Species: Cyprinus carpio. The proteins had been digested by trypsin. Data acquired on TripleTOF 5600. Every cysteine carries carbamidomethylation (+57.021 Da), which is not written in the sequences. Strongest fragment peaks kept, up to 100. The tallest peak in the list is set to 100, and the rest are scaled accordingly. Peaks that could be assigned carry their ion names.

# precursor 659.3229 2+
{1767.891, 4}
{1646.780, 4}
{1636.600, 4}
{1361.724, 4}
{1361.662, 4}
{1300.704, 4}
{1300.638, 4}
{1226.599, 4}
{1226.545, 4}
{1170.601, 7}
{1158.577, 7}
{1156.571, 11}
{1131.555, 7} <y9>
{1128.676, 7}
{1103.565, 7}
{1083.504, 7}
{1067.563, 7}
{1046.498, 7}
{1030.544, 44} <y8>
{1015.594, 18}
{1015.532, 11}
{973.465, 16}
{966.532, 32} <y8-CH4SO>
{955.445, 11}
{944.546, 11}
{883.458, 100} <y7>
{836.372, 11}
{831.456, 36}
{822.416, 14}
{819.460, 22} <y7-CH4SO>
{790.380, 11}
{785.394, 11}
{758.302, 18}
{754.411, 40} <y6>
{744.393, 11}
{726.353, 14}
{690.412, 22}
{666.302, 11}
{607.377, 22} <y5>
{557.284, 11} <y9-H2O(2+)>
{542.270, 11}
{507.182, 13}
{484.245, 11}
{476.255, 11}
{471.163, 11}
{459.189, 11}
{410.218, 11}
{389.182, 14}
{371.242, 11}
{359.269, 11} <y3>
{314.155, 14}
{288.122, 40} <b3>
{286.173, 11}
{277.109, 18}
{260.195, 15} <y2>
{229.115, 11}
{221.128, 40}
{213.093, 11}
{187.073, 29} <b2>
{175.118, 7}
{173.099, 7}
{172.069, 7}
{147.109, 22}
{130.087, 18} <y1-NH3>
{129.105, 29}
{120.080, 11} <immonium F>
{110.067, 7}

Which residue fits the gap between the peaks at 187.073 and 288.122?
The interval measures 101.049 and matches threonine (T), residue mass 101.048.

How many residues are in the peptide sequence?
11 residues.

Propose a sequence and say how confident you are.
* GETFEM[+15.9949]FTVIK (prob. 0.99)

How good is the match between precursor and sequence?
The expected m/z is 659.3234, making the error -0.8 ppm.

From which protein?
Uncharacterized protein lgals4 isoform X3 (lgals4, A0A9R0BDJ3), residues 122 to 132; number of other genes with the same peptide: 10.

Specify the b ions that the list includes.
b2 and b3.

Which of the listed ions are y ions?
y2, y3, y5, y6, y7, y8 and y9.